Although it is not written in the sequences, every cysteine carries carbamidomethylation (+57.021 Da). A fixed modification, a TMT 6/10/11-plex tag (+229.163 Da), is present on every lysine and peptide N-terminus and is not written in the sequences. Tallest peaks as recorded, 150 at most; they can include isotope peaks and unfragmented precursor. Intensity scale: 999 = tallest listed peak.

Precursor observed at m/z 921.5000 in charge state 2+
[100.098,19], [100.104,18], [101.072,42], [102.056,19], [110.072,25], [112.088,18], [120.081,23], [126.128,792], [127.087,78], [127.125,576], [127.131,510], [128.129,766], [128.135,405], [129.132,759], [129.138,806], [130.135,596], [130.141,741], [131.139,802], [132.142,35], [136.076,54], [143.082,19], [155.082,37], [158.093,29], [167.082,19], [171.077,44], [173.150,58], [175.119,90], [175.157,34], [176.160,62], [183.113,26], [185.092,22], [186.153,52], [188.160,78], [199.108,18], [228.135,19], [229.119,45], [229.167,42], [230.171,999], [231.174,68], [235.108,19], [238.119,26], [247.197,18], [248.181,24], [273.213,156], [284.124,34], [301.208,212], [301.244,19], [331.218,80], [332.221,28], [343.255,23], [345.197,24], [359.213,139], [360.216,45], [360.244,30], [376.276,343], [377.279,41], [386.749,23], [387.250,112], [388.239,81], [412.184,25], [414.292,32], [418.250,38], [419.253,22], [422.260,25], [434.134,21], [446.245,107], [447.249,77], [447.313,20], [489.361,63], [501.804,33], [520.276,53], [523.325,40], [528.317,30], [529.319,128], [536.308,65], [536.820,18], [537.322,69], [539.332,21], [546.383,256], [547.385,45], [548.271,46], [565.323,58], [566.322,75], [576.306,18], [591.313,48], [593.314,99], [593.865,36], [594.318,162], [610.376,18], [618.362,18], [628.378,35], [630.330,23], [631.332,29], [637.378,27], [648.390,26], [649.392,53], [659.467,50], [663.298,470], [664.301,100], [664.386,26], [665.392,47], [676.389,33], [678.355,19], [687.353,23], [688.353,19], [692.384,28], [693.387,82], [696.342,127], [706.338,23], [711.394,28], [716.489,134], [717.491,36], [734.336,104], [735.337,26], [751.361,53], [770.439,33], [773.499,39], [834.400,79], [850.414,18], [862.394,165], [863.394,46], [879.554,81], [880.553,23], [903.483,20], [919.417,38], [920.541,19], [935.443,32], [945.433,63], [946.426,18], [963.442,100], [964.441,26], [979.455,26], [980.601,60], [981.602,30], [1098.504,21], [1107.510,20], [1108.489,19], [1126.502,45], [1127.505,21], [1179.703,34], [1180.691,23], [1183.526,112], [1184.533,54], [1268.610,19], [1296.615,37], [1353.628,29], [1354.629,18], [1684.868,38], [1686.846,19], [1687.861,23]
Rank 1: ASCDAQTYGIGLK
P(correct): 0.99
Molecular formula: C74[13C]8H134N18[15N]2O25S
Monoisotopic mass: 1840.9759 Da
Precursor mass error: +5.2 ppm
Explained intensity: 75%
Bond coverage: 12 of 12
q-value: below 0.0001
Protein match: Electron transfer flavoprotein-ubiquinone oxidoreductase, mitochondrial (Etfdh, Q921G7)
Residues: 263-275
Order not fixed by the main ion series: none
Peaks accounted for:
* 230.171 = tag ion
* 129.138 = reporter
* 131.139 = reporter
* 126.128 = reporter
* 128.129 = reporter
* 129.132 = reporter
* 130.141 = reporter
* 130.135 = reporter
* 127.125 = reporter
* 127.131 = reporter
* 663.298 = b4
* 128.135 = reporter
* 376.276 = y1
* 546.383 = y3
* 301.208 = b1
* 862.394 = b6
* 273.213 = a1
* 716.489 = y5
* 1183.526 = b9
* 734.336 = b5
* 664.301 = b4 M+1
* 963.442 = b7
* 388.239 = b2
* 879.554 = y6
* 834.400 = a6
* 231.174 = tag ion M+1
* 945.433 = b7-H2O
* 489.361 = y2
* 980.601 = y7
* 1184.533 = b9 M+1
* 136.076 = Y immonium
* 520.276 = a3
* 659.467 = y4
* 548.271 = b3
* 863.394 = b6 M+1
* 1126.502 = b8
* 547.385 = y3 M+1
* 101.072 = Q immonium
* 377.279 = y1 M+1
* 1296.615 = b10
* 717.491 = y5 M+1
* 132.142 = reporter M+1
* 1179.703 = y9
* 935.443 = a7
* 981.602 = y7 M+1
* 360.244 = a2
* 1353.628 = b11
* 964.441 = b7 M+1
* 735.337 = b5 M+1
* 880.553 = y6 M+1
* 706.338 = a5
* 1127.505 = b8 M+1
* 434.134 = internal SCDA
* 1098.504 = a8
* 228.135 = internal GIG
* 1108.489 = b8-H2O
* 1268.610 = a10
* 1354.629 = b11 M+1

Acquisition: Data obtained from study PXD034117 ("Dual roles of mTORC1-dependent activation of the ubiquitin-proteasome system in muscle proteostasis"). This sample is of Mus musculus origin. Sample details: material: skeletal muscle. The protease here was trypsin. The instrument was Q Exactive HF.